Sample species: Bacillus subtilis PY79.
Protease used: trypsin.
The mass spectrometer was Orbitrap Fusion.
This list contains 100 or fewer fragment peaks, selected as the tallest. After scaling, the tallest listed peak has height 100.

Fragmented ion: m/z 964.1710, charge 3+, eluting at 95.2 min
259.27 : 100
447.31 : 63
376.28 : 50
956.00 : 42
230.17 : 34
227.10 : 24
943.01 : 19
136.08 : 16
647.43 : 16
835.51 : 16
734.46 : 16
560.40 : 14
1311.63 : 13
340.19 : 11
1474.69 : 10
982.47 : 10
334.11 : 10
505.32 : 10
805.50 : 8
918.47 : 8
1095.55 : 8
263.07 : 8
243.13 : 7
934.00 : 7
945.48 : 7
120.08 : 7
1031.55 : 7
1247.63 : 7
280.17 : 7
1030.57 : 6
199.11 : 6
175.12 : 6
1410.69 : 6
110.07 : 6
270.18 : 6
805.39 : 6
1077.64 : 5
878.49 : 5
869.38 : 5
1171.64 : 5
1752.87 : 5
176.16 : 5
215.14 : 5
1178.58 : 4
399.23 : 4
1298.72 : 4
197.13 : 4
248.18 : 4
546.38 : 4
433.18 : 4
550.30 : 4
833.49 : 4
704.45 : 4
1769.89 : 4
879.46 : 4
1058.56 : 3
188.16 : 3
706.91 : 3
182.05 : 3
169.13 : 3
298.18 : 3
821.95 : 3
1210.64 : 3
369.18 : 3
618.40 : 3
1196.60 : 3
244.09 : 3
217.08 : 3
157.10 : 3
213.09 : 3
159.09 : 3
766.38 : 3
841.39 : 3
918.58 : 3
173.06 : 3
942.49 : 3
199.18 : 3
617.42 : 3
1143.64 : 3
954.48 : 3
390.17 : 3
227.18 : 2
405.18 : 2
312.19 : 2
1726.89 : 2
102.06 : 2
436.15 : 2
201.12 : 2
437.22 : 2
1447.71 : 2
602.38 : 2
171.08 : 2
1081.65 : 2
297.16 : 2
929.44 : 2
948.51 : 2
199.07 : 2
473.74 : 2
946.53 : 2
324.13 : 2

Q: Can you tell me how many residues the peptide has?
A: Residues: 24.

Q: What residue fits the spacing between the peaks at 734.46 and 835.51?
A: They sit 101.05 apart, and that matches threonine (T) (residue mass 101.05).

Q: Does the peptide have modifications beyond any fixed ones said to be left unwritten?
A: Yes - oxidation on M2 and a TMT 6/10/11-plex tag on K24.

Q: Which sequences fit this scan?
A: DM(ox)AVLADHLITDYPEILETSSIAK(tmt) [99%]

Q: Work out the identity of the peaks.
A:
- E immonium, 102.06
- H immonium, 110.07
- Y immonium, 136.08
- b2-CH4SO, 199.07
- whole tag, 230.17
- b2, 263.07
- ADH internal, 324.13
- b3, 334.11
- PEI internal, 340.19
- b4-CH4SO, 369.18
- y1, 376.28
- YPE internal, 390.17
- VLAD internal, 399.23
- a4, 405.18
- b4, 433.18
- LADH internal, 437.22
- y2, 447.31
- y3, 560.40
- y4, 647.43
- y5, 734.46
- b8-CH4SO, 805.39
- y6, 835.51
- a8, 841.39
- b8, 869.38
- b9-CH4SO, 918.47
- a9, 954.48
- b9, 982.47
- b10-CH4SO, 1031.55
- y8, 1077.64
- b10, 1095.55
- b11, 1196.60
- b12-CH4SO, 1247.63
- b12, 1311.63
- b13-CH4SO, 1410.69
- b13, 1474.69

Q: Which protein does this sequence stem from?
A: D-alanyl-D-alanine carboxypeptidase DacA (dacA, P08750), residues 199 to 222.

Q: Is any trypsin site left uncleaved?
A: The peptide contains none.

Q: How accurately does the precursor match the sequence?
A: The calculated m/z comes out at 964.1701, for an error of +0.9 ppm.

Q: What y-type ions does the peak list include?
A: y1, y2, y3, y4, y5, y6 and y8.